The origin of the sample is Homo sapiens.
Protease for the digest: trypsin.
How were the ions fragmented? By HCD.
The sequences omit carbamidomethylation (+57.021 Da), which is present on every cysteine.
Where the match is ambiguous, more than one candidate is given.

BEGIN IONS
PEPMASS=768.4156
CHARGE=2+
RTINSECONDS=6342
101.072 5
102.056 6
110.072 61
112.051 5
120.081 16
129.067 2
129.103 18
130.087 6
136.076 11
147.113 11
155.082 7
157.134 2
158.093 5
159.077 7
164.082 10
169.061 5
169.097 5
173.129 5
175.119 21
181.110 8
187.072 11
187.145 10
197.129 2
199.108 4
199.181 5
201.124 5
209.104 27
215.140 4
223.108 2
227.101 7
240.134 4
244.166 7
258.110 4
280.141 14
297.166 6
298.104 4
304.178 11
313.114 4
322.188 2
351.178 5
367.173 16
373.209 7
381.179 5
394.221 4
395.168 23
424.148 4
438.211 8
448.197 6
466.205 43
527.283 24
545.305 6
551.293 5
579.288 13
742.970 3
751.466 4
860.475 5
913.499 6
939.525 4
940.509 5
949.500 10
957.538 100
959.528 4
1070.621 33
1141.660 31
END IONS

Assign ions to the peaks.
y1+ 175.12; y5+ 545.31; y9+ 957.54; y10+ 1070.62; y11+ 1141.66; b2+ 187.07; b3+ 258.11; b4+ 395.17; b5+ 466.21; b6+ 579.29; y1-NH3+ 158.09; y9-H2O+ 939.53; y9-NH3+ 940.51; b2-H2O+ 169.06; b5-H2O+ 448.20; b12-H2O++ 551.29; a2+ 159.08; a4+ 367.17; a5+ 438.21; GA-CO internal 101.07; GA internal 129.07; AH-CO internal 181.11; TL-CO internal 187.15; TL-H2O internal 197.13; PT internal 199.11; AH internal 209.10; TL internal 215.14; AAH internal 280.14; HAL internal 322.19; AAHA internal 351.18; TTLG internal 373.21; Imm-E 102.06; Imm-H 110.07

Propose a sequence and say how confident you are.
N[+0.9840]AAHALPTTLGALER
Chance of being right: 99%
Other candidates: none

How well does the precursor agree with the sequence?
Compared with the calculated m/z (768.4125), the error amounts to +4.1 ppm.

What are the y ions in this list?
y1, y5, y9, y10 and y11.

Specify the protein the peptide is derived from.
Procollagen galactosyltransferase 1 (COLGALT1, Q8NBJ5), residues 62 to 76.